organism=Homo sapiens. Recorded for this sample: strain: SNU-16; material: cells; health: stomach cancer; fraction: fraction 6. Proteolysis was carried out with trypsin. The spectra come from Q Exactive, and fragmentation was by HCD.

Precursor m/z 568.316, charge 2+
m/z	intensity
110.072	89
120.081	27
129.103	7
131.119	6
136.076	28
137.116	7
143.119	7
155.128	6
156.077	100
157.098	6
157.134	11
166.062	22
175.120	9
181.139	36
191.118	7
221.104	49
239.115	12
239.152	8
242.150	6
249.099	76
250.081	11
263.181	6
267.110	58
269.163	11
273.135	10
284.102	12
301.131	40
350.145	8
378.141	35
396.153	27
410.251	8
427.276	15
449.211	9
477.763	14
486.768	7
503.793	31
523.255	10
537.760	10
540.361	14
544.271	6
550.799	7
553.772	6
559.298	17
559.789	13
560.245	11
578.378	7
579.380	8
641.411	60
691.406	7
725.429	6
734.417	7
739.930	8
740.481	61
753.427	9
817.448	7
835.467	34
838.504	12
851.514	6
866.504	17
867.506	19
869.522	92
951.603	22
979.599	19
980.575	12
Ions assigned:
- immonium H, 110.072
- immonium F, 120.081
- y(1), 181.139
- a(2), 239.115
- b(2)-H2O, 249.099
- y(2)-NH3, 263.181
- b(2), 267.110
- b(3)-H2O, 378.141
- b(3), 396.153
- y(3)-NH3, 410.251
- y(3), 427.276
- y(8)++, 503.793
- y(4), 540.361
- y(5), 641.411
- y(6), 740.481
- y(7)-H2O, 851.514
- y(7), 869.522
First choice: EHEVTIFVR[Label:13C(6)] 99%
Modifications: a heavy SILAC label on R9
Chemical formula: C45[13C]6H80N14O15
Matched intensity: 49%
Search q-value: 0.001
Source protein: ATP-citrate synthase (ACLY, P53396)
Location: 370-378